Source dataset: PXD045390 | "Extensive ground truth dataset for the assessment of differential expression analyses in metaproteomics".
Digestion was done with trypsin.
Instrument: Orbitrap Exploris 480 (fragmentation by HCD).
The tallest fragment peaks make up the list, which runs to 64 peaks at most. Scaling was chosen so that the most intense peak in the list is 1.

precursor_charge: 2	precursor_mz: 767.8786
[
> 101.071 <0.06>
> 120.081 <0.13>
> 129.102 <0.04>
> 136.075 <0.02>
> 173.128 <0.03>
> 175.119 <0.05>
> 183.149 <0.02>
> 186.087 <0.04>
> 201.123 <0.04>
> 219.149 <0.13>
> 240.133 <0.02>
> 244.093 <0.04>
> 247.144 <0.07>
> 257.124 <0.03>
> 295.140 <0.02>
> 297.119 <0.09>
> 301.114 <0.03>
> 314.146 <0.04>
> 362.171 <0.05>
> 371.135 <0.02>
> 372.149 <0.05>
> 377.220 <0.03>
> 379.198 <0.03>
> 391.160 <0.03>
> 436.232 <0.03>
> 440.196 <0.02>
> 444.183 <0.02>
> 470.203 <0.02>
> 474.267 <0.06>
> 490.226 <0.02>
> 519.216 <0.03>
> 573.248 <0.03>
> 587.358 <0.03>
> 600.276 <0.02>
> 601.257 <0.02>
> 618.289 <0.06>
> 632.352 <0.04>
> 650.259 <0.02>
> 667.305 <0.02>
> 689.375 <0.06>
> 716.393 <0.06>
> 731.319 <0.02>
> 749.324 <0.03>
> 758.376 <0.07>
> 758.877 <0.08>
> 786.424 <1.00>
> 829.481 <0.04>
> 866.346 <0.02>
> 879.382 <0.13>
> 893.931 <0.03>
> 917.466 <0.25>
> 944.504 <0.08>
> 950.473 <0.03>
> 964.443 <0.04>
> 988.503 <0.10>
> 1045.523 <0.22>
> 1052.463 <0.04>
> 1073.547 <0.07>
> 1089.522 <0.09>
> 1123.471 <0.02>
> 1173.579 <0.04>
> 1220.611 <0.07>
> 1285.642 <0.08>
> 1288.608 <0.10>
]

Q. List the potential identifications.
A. VFDQGAMPGPVNFR, 99%

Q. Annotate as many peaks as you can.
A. 101.07 -> Q immonium, 120.08 -> F immonium, 175.12 -> y1, 219.15 -> a2, 244.09 -> internal DQ, 247.14 -> b2, 257.12 -> internal QGA, 301.11 -> internal DQG, 362.17 -> b3, 372.15 -> internal DQGA, 391.16 -> internal FDQ, 436.23 -> y3, 490.23 -> b4, 600.28 -> b6-H2O, 601.26 -> b6-NH3, 618.29 -> b6, 632.35 -> y5, 689.38 -> y6, 731.32 -> b7-H2O, 749.32 -> b7, 758.88 -> prec-H2O^2, 786.42 -> y7, 917.47 -> y8, 988.50 -> y9, 1045.52 -> y10, 1173.58 -> y11, 1288.61 -> y12
Probably co-isolated: QGQFEDIEIGIER/2 at m/z 767.38, with 186.09 -> b2, 314.15 -> b3, 474.27 -> y4, 716.39 -> y6, 829.48 -> y7, 944.50 -> y8, 1073.55 -> y9, 1220.61 -> y10